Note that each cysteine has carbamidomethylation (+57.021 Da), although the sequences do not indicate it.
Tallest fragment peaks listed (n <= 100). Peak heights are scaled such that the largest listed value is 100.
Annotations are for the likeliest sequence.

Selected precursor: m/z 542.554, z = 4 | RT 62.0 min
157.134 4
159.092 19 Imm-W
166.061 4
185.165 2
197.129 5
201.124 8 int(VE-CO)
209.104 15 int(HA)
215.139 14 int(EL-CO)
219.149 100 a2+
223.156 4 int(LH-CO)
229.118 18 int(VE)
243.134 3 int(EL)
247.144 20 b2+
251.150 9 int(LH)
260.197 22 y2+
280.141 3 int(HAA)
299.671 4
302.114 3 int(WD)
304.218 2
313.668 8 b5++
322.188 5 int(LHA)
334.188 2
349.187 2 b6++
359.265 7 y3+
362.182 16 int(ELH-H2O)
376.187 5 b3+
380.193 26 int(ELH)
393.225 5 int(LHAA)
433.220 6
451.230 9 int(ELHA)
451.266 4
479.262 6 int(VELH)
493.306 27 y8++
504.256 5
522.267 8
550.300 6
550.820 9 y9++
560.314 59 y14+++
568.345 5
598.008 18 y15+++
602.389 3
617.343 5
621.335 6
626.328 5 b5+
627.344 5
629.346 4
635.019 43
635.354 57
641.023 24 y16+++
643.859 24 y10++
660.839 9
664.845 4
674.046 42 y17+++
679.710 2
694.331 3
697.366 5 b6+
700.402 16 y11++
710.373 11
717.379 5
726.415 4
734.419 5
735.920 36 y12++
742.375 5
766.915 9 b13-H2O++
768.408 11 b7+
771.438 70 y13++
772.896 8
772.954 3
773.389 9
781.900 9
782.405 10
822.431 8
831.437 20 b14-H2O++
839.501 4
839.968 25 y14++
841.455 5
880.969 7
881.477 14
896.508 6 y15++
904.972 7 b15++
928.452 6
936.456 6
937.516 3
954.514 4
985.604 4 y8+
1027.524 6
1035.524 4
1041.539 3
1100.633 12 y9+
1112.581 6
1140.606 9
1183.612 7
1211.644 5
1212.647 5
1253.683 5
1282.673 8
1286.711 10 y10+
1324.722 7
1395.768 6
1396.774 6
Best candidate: FVELHAAIWDVLREEVLK (firm)
Molecular formula: C102H159N25O27; Calculated monoisotopic mass: 2166.1837 Da; Intensity explained: 66%; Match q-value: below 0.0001; Protein: ABC transporter ATP-binding protein (H16_A2382, Q0K944); Location: 244-261; Species: Cupriavidus necator; Residues the ladder does not order: V11-E15, L17-K18

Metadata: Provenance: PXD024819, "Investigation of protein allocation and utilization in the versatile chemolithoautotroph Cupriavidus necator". Sample origin: Cupriavidus necator H16. Experimental condition: strain: H16 (DSM 428); genome: GCA_000009285.2; material: whole cells; setting: chemostat steady state; medium: minimal medium, ammonium limitation (fructose carbon source); dilution rate: 0.25 per hour. The protease used was trypsin. Mass spectrometer: Q Exactive HF. Fragmentation method: HCD.